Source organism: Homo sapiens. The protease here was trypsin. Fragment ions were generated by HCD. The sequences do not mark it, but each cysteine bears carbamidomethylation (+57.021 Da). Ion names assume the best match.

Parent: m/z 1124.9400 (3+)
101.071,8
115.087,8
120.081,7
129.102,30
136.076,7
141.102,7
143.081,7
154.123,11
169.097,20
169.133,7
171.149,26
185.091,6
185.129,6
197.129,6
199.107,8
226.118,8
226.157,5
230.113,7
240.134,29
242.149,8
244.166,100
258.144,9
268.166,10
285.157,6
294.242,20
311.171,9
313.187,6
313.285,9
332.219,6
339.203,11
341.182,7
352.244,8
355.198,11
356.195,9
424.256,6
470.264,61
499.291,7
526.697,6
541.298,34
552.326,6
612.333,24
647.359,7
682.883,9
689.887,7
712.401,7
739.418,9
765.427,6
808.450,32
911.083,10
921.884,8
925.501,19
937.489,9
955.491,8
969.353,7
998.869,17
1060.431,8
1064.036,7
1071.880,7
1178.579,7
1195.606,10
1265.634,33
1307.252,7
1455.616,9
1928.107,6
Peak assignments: 244.166 -> y2 +PK; 470.264 -> y4 +PE; 541.298 -> y5 +A; 612.333 -> y6 +A; 808.450 -> y8 +PV; 937.489 -> y9 +E; 1265.634 -> y12 +AQE; 258.144 -> b2 +EK; 499.291 -> b5 +AVA; 712.401 -> b8 +AAA; 925.501 -> b11 +AAA; 647.359 -> b15++; 682.883 -> b16++ +A; 739.418 -> b17++ +I; 129.102 -> y1-H2O; 226.157 -> y2-H2O; 355.198 -> y3-H2O; 240.134 -> b2-H2O; 311.171 -> b3-H2O; 765.427 -> b9-H2O; 115.087 -> AA-CO internal; 141.102 -> PA-CO internal; 143.081 -> AA internal; 169.097 -> PA internal; 169.133 -> PV-CO internal; 185.129 -> AI internal; 197.129 -> PV internal; 199.107 -> TP internal; 242.149 -> AVA internal; 268.166 -> PVA internal; 285.157 -> AAAA internal; 313.187 -> LAQ internal; 339.203 -> PVAA internal; 341.182 -> TPAA internal; 424.256 -> PAAIA internal; 101.071 -> Q immonium
Assignment: EKAVAAAAAAAVTPAAIAAATTTLAQEEPVAAPEPK as its M+1 isotope
ID confidence: 90%
Chemical formula: C148H247N39O50 | Bonds covered: 14 of 35 | Taxon: Homo sapiens